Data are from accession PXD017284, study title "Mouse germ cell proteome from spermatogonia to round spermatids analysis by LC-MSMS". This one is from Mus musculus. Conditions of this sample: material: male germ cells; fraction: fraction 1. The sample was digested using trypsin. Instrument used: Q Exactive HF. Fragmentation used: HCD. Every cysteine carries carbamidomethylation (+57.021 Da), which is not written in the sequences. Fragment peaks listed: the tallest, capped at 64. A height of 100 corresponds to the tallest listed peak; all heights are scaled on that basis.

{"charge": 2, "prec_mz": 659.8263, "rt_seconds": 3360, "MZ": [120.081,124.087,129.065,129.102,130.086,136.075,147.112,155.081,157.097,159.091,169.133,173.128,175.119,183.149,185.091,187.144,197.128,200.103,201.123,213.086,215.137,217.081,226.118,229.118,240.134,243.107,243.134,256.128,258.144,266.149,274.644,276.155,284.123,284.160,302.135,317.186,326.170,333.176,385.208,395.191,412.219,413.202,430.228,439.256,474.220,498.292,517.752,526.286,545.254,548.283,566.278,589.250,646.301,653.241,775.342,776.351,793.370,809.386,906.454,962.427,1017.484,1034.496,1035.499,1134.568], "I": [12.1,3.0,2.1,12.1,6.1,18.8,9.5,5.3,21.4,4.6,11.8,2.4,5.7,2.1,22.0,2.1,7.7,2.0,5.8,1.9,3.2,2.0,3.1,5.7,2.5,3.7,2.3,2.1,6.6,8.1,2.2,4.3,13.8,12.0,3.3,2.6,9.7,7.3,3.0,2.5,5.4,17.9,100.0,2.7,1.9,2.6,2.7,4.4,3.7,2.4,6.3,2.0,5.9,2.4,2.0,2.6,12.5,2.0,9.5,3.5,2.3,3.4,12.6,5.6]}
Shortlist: {"SPVELFTDPGEK": "99%"}
Modifications: none; Precursor error: -5.5 ppm; Explained intensity: 81%; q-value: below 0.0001; Precursor neutral mass: 1317.638 Da; Residues whose order the peaks leave open: S1-P2
Explained peaks: y4 at 430.228; b2 at 185.091; a2 at 157.097; b4 at 413.202; int PGE at 284.123; y9 at 1035.499; y7 at 793.370; y1-H2O at 129.102; immonium F at 120.081; b3 at 284.160; int PV-CO at 169.133; int PVE at 326.170; y8 at 906.454; y1 at 147.112; b3-H2O at 266.149; int PV at 197.128; y3 at 333.176; y2-H2O at 258.144; y1-NH3 at 130.086; y6 at 646.301; int VE-CO at 201.123; int VE at 229.118; y10 at 1134.568; y4-H2O at 412.219; int PG at 155.081; b5 at 526.286; y2 at 276.155; y5 at 545.254; int EL-CO at 215.137; a4 at 385.208; int PVEL at 439.256; y7-NH3 at 776.351; a5 at 498.292; b4-H2O at 395.191; int EL at 243.134; y9-H2O at 1017.484; int TD at 217.081; int DP at 213.086